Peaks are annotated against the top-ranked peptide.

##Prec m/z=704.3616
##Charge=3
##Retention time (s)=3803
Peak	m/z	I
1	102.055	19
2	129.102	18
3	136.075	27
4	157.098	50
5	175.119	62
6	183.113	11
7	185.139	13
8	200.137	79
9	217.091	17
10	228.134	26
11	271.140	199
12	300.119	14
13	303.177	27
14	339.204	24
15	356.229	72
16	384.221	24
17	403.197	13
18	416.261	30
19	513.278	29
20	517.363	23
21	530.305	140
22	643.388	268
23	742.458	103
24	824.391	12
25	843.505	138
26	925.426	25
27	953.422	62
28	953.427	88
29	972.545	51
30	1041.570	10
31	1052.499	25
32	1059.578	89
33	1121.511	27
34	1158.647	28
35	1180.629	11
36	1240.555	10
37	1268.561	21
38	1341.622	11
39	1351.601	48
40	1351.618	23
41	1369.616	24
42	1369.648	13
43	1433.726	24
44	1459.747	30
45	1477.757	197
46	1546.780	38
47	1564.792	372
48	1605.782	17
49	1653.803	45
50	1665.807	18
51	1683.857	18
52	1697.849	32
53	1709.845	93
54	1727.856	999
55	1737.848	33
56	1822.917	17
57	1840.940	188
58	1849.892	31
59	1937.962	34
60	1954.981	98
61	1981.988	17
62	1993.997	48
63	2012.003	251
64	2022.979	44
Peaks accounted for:
175.119: y1
303.177: y2
416.261: y3
530.305: y4
643.388: y5
742.458: y6
843.505: y7
972.545: y8
1059.578: y9
1158.647: y10
1477.757: y13
1564.792: y14
1727.856: y15
1840.940: y16
1954.981: y17
2012.003: y18
157.098: b2
271.140: b3
384.221: b4
953.427: b9
1052.499: b10
1369.616: b13
513.278: y4-NH3
1041.570: y9-H2O
1459.747: y13-H2O
1546.780: y14-H2O
1709.845: y15-H2O
1822.917: y16-H2O
1937.962: y17-NH3
1993.997: y18-H2O
1351.618: b13-H2O
129.102: a2
356.229: a4
1341.622: a13
200.137: internal-NI-CO
228.134: internal-NI
102.055: immonium E
136.075: immonium Y
Suggested sequence: VGNIYSPAEVSETVINIQR and a sodium ion in place of a proton (+21.982 Da), position not fixed by the fragments, good, 90%
Observed mass: 2110.063 Da

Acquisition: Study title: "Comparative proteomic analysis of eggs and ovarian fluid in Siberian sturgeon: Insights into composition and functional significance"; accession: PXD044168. This sample is of Acipenser baerii origin. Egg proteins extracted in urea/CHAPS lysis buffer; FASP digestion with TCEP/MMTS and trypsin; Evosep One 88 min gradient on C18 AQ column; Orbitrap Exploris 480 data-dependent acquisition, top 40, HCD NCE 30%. The protein sample was treated with trypsin for digestion. The data come from Orbitrap Exploris 480.